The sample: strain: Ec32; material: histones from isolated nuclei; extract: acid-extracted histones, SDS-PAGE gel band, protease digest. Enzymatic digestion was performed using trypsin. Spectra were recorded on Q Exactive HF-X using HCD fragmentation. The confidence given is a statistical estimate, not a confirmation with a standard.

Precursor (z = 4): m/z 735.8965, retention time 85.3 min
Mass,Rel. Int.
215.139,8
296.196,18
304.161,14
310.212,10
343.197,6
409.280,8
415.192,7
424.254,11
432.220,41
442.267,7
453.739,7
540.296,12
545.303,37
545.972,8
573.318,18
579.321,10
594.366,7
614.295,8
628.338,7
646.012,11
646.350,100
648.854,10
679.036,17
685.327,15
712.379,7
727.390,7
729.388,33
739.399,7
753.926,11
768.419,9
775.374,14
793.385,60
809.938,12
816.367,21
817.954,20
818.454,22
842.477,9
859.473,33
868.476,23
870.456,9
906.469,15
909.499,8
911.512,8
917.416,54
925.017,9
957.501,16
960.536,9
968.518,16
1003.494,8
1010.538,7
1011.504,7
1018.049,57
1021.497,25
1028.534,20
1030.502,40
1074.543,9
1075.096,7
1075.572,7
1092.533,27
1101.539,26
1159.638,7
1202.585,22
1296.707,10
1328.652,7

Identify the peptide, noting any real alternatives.
VPVINALSDLHHPLQTLADLM[Oxidation]TIQER (very strong)

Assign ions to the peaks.
215.14: internal TL, 296.20: b3, 304.16: y2, 310.21: internal PVI, 343.20: internal LQT, 409.28: b4, 415.19: y3-NH3, 424.25: internal PVIN, 432.22: y3, 453.74: y7 2+, 545.30: y4, 579.32: b16 3+, 594.37: b6, 628.34: y5-H2O, 646.35: y5, 648.85: b12 2+, 679.04: b19 3+, 729.39: y6-CH4SO, 753.93: b14 2+, 775.37: y6-H2O, 793.39: y6, 817.95: b15 2+, 818.45: b15 2+ isotope, 842.48: y7-CH4SO, 859.47: b16-H2O 2+, 868.48: b16 2+, 906.47: y7, 909.50: b9, 925.02: b17 2+, 957.50: y8-CH4SO, 960.54: b18 2+, 1003.49: y8-H2O, 1018.05: b19 2+, 1021.50: y8, 1028.53: y9-CH4SO, 1092.53: y9, 1159.64: b11, 1296.71: b12